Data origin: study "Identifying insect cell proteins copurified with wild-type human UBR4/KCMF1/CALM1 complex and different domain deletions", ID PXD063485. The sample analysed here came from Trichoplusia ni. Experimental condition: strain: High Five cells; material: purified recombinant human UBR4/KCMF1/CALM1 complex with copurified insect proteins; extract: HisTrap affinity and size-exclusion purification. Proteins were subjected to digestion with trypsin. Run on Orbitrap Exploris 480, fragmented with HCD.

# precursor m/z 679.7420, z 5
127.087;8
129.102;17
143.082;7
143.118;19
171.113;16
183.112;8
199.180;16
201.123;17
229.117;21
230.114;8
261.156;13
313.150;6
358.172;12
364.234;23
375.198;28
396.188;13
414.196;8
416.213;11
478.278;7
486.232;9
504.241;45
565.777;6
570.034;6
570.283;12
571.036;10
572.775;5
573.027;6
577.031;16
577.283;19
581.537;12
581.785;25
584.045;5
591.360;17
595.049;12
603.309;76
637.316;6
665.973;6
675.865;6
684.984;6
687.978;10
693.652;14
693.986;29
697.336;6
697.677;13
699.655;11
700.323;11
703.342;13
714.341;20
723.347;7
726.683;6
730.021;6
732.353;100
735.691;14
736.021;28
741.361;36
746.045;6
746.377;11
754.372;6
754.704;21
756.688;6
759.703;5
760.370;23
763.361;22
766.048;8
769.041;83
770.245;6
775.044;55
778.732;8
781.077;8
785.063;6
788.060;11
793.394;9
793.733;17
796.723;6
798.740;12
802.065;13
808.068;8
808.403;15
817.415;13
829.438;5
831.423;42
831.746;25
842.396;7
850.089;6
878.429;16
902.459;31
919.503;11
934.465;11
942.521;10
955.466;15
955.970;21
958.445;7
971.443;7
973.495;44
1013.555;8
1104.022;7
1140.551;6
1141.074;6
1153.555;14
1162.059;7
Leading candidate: no confident match
Measured neutral mass: 3393.674 Da